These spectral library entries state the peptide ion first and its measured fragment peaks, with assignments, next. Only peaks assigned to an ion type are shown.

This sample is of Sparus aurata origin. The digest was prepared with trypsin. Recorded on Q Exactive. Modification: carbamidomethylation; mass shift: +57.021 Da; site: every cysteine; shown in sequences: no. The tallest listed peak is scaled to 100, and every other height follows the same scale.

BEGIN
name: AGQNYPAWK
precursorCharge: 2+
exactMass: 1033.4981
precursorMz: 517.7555
m/z	I	ion
84.045	42	Imm-Q-NH3
84.081	62	Imm-K-NH3
87.055	17	Imm-N
101.071	92	a2
129.065	42	b2
129.102	74	y1-H2O
130.086	55	y1-NH3
136.075	70	Imm-Y
147.112	100	y1
159.091	29	Imm-W
229.129	7	a3
257.123	10	b3
333.191	41	y2
354.139	8	b4-NH3
355.175	13	int(PAW)
404.228	15	y3
501.280	90	y4
664.342	18	y5
778.385	24	y6
END
How sure: very strong, 99%